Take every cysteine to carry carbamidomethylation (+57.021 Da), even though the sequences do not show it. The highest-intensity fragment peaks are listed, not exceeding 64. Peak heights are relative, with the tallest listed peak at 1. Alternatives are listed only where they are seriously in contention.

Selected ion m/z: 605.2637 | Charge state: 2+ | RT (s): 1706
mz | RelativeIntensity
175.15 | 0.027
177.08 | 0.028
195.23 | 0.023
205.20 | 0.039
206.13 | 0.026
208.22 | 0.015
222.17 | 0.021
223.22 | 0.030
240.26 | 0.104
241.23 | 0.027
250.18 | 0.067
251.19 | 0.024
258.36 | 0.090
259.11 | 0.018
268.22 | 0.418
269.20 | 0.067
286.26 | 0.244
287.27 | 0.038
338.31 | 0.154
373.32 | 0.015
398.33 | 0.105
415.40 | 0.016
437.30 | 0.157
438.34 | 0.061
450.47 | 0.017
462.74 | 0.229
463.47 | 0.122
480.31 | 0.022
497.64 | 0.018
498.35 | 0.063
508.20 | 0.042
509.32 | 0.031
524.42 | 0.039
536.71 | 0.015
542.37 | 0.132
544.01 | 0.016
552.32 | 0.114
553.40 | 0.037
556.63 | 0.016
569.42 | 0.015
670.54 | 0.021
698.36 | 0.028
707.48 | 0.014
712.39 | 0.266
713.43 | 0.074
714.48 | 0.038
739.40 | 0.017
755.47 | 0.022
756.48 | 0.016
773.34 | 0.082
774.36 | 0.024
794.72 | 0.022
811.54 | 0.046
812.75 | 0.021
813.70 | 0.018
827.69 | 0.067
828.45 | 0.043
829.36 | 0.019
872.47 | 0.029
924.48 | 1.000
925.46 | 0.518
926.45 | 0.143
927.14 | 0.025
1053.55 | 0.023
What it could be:
#1 [Formyl]-KEPDCDVYR: 0.80
#2 K[Formyl]EPDCDVYR: 0.05
Peak labels for the first candidate:
- y1, 175.15
- a2, 258.36
- b2-H2O, 268.22
- b2, 286.26
- y2, 338.31
- y3, 437.30
- y3 13C, 438.34
- y7++, 462.74
- b4-H2O, 480.31
- b4, 498.35
- y4, 552.32
- y4 13C, 553.40
- y5, 712.39
- y5 13C, 713.43
- b6-H2O, 755.47
- b6, 773.34
- b6 13C, 774.36
- b7, 872.47
- y7, 924.48
- y7 13C, 925.46
- y8, 1053.55

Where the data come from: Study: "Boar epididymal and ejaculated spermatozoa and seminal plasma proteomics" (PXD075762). The sample analysed here came from Sus scrofa domesticus. Recorded for this sample: strain: Pietrain; material: ejaculated spermatozoa; health: mature fertile; fraction: gel band 19; extract: SDS extraction, SDS-PAGE in-gel tryptic digest. Enzymatic digestion was performed using trypsin. Note that the data were acquired on LTQ Orbitrap Velos with CID fragmentation. Fragment tolerance: 0.5 m/z.